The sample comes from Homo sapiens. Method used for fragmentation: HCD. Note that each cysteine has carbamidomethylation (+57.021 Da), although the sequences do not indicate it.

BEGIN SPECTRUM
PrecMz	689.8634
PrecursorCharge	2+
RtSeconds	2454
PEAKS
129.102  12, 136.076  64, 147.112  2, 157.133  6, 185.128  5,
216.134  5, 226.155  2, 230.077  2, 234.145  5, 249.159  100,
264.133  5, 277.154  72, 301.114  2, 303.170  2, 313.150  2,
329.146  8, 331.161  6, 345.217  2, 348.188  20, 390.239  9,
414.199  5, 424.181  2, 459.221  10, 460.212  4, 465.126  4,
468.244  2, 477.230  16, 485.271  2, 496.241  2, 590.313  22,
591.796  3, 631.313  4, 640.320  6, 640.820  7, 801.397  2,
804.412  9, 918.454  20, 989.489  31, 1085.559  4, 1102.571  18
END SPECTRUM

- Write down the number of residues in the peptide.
  Residues: 12.

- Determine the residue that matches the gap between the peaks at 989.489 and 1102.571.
  Observed 113.082, residue mass 113.084, matched to leucine or isoleucine (L/I).

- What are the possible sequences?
  LYLANDVIQ(+0.98)NSK 95% or LYLANDVIQN(+0.98)SK 5%

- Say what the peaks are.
  y1 at 147.112 | y2 at 234.145 | y3 at 348.188 | y4 at 477.230 | y5 at 590.313 | y7 at 804.412 | y8 at 918.454 | y9 at 989.489 | y10 at 1102.571 | b2 at 277.154 | b3 at 390.239 | y1-H2O at 129.102 | y2-H2O at 216.134 | y3-NH3 at 331.161 | y4-H2O at 459.221 | a2 at 249.159 | internal-LA-CO at 157.133 | internal-LA at 185.128 | internal-ND at 230.077 | internal-AND at 301.114 | internal-NDV at 329.146 | internal-LAND at 414.199 | immonium Y at 136.076

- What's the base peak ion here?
  The identity of the m/z 249.159 peak is a2: the first 2 residues (LY), charge 1+, minus CO.